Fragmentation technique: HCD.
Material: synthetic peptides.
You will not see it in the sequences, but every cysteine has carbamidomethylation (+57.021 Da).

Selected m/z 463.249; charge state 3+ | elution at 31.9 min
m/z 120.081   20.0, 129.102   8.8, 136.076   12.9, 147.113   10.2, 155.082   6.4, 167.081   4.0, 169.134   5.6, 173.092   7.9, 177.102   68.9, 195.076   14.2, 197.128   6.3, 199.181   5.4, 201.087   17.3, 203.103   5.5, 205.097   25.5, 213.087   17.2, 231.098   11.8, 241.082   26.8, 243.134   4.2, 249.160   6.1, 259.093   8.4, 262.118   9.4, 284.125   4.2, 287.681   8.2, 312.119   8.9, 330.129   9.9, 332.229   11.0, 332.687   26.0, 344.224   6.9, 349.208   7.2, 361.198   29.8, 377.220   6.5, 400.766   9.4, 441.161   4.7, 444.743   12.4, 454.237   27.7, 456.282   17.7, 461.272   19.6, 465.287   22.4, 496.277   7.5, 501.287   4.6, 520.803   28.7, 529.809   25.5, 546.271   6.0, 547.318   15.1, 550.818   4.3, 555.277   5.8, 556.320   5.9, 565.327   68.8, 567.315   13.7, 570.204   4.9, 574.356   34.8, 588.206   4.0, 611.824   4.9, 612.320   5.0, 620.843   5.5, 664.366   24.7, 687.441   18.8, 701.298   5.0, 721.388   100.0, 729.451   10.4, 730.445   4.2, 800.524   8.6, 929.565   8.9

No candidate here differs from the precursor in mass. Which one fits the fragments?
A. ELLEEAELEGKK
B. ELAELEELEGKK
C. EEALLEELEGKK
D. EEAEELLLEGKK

Result: D, EEAEELLLEGKK. Counting the matched b and y ions gives 6 for A, 6 for B, 9 for C and 16 for D.

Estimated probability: 0.99
Peak assignments: 147.113 y1+, 332.229 y3+, 461.272 y4+, 574.356 y5+, 287.681 y5++, 687.441 y6+, 344.224 y6++, 800.524 y7+, 400.766 y7++, 929.565 y8+, 465.287 y8++, 529.809 y9++, 565.327 y10++, 377.220 y10+++, 259.093 b2+, 330.129 b3+, 701.298 b6+, 129.102 y1-H2O+, 456.282 y8-H2O++, 520.803 y9-H2O++, 556.320 y10-H2O++, 620.843 y11-H2O++, 241.082 b2-H2O+, 312.119 b3-H2O+, 441.161 b4-H2O+, 570.204 b5-H2O+, 231.098 a2+, 173.092 internal EA-CO, 201.087 internal EA, 243.134 internal EL